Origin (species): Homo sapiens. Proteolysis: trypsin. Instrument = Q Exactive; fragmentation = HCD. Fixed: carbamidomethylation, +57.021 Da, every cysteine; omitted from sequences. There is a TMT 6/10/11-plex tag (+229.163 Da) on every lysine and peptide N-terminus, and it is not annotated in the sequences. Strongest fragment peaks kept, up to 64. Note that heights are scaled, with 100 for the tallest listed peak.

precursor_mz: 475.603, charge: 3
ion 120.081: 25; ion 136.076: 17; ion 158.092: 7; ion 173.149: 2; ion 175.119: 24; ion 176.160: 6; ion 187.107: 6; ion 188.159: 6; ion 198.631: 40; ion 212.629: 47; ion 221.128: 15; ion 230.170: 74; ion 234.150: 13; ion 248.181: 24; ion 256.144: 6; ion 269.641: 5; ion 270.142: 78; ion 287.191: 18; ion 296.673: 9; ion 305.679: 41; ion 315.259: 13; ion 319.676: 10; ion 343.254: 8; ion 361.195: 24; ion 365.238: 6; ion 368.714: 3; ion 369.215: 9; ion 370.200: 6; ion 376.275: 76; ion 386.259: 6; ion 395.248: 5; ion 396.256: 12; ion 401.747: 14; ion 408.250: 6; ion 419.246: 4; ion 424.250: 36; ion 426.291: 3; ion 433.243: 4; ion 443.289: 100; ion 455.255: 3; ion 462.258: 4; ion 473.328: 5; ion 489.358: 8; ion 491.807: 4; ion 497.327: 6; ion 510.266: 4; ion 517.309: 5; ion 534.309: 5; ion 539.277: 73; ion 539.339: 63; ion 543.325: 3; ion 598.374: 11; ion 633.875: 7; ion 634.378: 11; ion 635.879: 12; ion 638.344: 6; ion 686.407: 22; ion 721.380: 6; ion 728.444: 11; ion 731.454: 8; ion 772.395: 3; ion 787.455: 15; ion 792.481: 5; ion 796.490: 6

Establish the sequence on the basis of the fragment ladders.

The precursor ion at m/z 475.603 carries charge 3+, so its neutral mass is 1423.787 Da.

y ions read from the C-terminal end; the starting point is water plus a proton (19.018):
y1 376.275: +357.257 = K(+229.16)
y2 539.339: +163.064 = Y
y3 686.407: +147.068 = F
y4 787.455: +101.048 = T
Step from the last y ion to MH+: 637.34 = residues not identified by this step

For the b series, read from the N-terminus and start from a proton (1.007):
b1 287.191: +286.184 = G with the terminal +229.16
b2 424.250: +137.059 = H
b3 539.277: +115.027 = D
b4 638.344: +99.067 = V

The peptide that matches is GHDVTFYK, with a calculated mass of 1423.787 Da.

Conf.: very high, 99%
Marked peaks:
- 376.28: y1
- 539.34: y2
- 686.41: y3
- 787.46: y4
- 287.19: b1
- 424.25: b2
- 212.63: b2++
- 539.28: b3
- 270.14: b3++
- 638.34: b4
- 319.68: b4++
- 370.20: b5++
- 721.38: b5-H2O
- 361.20: b5-H2O++
- 396.26: a2
- 120.08: Imm-F
- 136.08: Imm-Y
- 230.17: whole tag